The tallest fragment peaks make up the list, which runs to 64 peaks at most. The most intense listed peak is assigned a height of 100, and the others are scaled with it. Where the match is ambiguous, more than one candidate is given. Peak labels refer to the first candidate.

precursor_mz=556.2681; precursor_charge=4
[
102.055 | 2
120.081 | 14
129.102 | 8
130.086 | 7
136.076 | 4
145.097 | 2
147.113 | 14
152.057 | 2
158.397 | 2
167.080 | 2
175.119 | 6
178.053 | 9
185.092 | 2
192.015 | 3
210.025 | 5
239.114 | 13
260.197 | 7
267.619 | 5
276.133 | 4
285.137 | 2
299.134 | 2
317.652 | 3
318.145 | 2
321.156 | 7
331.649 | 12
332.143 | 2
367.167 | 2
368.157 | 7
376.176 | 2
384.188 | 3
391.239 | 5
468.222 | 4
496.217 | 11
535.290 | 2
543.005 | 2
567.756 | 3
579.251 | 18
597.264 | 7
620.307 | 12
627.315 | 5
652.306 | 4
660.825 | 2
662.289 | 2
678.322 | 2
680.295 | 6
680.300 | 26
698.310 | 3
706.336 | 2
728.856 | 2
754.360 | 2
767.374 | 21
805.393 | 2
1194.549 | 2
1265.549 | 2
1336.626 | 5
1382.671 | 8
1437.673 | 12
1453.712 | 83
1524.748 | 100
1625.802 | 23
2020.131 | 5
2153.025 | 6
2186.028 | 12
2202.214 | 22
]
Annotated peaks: y1 +K at 147.113, y2 +I at 260.197, y3 +M at 391.239, y5 +ND at 620.307, y6 +F at 767.374, y6(2+) at 384.188, y10(2+) at 627.315, y11 +E at 1382.671, y12 +A at 1453.712, y13 +A at 1524.748, y14 +T at 1625.802, b2 +TH at 239.114, b3 +E at 368.157, b4 +Q at 496.217, b5 +T at 597.264, b5(2+) at 299.134, b6 +T at 698.310, y1-H2O at 129.102, y1-NH3 at 130.086, y13-NH3(2+) at 754.360, b5-H2O at 579.251, b6-H2O at 680.300, b7-H2O(2+) at 376.176, b12-H2O at 1336.626, b13-H2O at 1437.673, a4 at 468.222, immonium E at 102.055, immonium F at 120.081
Leading candidate: THEQTTAAERQTTFNDMIK
Confidence in the match: 0.99
Other contenders: nothing close
Modified residues: none | Mass error: -0.0 ppm | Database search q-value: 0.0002 | Organism: Escherichia coli | Precursor neutral mass: 2221.043 Da | Order taken from the database: T1-H2, R10-T13, N15-D16

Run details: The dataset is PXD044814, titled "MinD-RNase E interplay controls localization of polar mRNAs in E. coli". This sample is of Escherichia coli origin. Experimental condition: strain: chi1488 (minicell-producing); material: minicells (cell poles); extract: anti-GFP pull-down of MS2-GFP-bound RNA, on-bead tryptic digest. Digestion was done with trypsin. The peptides were measured on Q Exactive Plus. Processing: isotope clusters collapsed and converted to charge 1; other peaks left as measured.